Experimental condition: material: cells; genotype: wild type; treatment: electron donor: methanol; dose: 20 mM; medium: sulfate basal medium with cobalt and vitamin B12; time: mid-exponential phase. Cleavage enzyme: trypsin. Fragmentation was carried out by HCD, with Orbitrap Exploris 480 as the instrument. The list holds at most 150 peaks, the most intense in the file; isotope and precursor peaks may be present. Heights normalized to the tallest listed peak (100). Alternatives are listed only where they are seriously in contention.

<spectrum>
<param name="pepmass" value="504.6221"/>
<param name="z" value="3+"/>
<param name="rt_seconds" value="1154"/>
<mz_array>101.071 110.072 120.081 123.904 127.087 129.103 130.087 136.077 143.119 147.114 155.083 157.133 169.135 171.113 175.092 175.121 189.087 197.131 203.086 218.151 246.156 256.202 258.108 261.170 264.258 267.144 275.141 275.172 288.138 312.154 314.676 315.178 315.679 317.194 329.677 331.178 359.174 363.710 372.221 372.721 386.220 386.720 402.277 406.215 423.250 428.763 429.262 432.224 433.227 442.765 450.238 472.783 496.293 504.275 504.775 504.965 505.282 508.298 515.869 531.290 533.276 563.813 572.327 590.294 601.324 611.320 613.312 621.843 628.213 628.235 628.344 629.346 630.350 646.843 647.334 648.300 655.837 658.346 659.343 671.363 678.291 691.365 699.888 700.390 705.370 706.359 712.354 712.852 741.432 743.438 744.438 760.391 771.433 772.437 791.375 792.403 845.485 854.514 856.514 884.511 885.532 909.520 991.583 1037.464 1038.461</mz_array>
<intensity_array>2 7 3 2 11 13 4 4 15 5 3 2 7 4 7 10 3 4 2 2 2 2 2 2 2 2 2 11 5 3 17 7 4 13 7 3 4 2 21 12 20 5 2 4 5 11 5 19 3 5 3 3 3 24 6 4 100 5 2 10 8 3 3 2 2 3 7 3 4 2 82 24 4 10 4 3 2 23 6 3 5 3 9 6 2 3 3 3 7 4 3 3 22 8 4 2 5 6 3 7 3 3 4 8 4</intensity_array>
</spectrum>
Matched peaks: 175.121 [y1 +R], 246.156 [y2 +A], 317.194 [y3 +A], 432.224 [y4 +N(deam)], 531.290 [y5 +V], 628.344 [y6 +P], 314.676 [y6^2], 741.432 [y7 +I], 854.514 [y8 +L], 991.583 [y9 +H], 496.293 [y9^2], 621.843 [y11^2 +NH], 699.888 [y13^2 +GV], 171.113 [b2 +LG], 658.346 [b6], 329.677 [b6^2], 771.433 [b7 +L], 386.220 [b7^2], 884.511 [b8 +I], 442.765 [b8^2], 611.320 [y6-17], 691.365 [y13-17^2], 143.119 [a2], 630.350 [a6], 743.438 [a7], 169.135 [int(PV-28)], 197.131 [int(PV)], 258.108 [int(N(deam)AA)], 110.072 [H immonium], 315.178 [y6^2 isotope], 315.679 [y6^2 2nd isotope], 386.720 [b7^2 isotope], 433.227 [y4 isotope], 629.346 [y6 isotope], 700.390 [y13^2 isotope], 744.438 [a7 isotope], 772.437 [b7 isotope]
Likeliest peptide: LGVNHHLIPVN(deam)AAR (almost certain)
Elemental formula: C67H110N22O18; Calculated monoisotopic mass: 1510.8368 Da; Intensity explained: 48%; Bonds covered: 12 of 13; From protein: Catalase (C3Y92_04790, A0A4P6HIF8); Measured neutral mass: 1510.844 Da